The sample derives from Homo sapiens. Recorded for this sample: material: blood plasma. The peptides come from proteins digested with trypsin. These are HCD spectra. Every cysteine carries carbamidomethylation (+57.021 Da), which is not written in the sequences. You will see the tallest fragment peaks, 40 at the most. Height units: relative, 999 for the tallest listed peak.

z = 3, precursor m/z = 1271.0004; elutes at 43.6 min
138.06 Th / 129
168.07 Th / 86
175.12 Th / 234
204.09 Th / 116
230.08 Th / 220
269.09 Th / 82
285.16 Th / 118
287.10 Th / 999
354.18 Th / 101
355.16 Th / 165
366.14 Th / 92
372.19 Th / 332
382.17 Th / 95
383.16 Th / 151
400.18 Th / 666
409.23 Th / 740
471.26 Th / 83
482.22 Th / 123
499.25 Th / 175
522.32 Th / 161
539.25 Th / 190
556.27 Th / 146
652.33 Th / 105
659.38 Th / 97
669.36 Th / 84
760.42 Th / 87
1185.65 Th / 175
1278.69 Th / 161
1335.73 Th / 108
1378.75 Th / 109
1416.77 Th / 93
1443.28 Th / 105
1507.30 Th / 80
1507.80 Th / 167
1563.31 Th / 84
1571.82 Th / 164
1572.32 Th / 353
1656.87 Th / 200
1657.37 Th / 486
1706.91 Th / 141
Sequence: DNGLVGIEEQSLWGLAELLELDLTSNQLTHLPHR (0.90)
Formula: C168H268N46O55 | Theoretical neutral mass: 3809.9588 Da | Error: +5.4 ppm | Bond coverage: 16 of 33 | Precursor neutral mass: 3809.979 Da
Labelled peaks: {"175.12": "y1 +R", "409.23": "y3 +PH", "522.32": "y4 +L", "659.38": "y5 +H", "760.42": "y6 +T", "1416.77": "y12", "1185.65": "y21 2+", "1278.69": "y22 2+ +W", "1378.75": "y24 2+ +SL", "1507.30": "y26 2+ +EQ", "1571.82": "y27 2+ +E", "1656.87": "y29 2+ +GI", "230.08": "b2 +DN", "287.10": "b3 +G", "400.18": "b4 +L", "499.25": "b5 +V", "556.27": "b6 +G", "669.36": "b7 +I", "1563.31": "y27-NH3 2+", "269.09": "b3-H2O", "382.17": "b4-H2O", "383.16": "b4-NH3", "482.22": "b5-NH3", "539.25": "b6-NH3", "652.33": "b7-NH3", "372.19": "a4", "471.26": "a5", "285.16": "int(NGL)", "1507.80": "y26 2+ iso1", "1572.32": "y27 2+ iso1", "1657.37": "y29 2+ iso1"}